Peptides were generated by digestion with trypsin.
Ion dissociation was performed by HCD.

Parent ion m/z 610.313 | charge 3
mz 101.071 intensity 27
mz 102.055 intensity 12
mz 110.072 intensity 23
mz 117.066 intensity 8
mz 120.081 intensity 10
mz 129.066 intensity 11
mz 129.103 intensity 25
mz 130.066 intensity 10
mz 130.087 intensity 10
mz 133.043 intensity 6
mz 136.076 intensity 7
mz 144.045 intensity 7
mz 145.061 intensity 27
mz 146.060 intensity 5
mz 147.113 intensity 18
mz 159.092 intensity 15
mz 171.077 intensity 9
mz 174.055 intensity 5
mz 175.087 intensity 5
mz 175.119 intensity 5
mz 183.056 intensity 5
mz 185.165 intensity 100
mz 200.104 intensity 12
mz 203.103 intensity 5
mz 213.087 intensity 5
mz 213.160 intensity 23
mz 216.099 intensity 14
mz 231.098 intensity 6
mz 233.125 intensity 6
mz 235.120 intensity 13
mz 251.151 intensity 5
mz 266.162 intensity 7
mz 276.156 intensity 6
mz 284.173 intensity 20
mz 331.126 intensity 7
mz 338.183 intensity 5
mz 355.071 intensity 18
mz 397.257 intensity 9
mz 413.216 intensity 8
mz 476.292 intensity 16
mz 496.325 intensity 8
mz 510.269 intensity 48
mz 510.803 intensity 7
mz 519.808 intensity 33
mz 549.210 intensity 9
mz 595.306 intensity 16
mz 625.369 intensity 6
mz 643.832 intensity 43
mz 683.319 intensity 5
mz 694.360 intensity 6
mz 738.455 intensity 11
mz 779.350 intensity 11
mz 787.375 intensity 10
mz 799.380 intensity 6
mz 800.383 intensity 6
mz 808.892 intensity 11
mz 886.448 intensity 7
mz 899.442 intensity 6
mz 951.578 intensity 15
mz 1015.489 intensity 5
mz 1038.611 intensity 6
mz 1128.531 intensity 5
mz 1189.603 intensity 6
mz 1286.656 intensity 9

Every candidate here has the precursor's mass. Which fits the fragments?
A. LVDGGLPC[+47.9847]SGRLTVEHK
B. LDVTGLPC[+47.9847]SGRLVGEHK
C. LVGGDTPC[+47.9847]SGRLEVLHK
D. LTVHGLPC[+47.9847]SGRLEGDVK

Candidate C, LVGGDTPC[+47.9847]SGRLEVLHK.

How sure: probable, 90%
Marked peaks:
y(1): 147.113
y(2): 284.173
y(3): 397.257
y(4): 496.325
y(5): 625.369
y(6): 738.455
y(8): 951.578
y(8)++: 476.292
y(9): 1038.611
y(9)++: 519.808
y(10): 1189.603
y(10)++: 595.306
y(11): 1286.656
y(11)++: 643.832
y(12)++: 694.360
y(15)++: 808.892
b(2): 213.160
y(1)-H2O: 129.103
y(1)-NH3: 130.087
y(2)-H2O: 266.162
y(9)-H2O++: 510.803
y(15)-NH3++: 800.383
a(2): 185.165
internal SG-CO: 117.066
internal SG: 145.061
internal LH: 251.151
internal GGDT: 331.126
internal PC[+47.9847]SGR: 549.210
imm(E): 102.055
imm(H): 110.072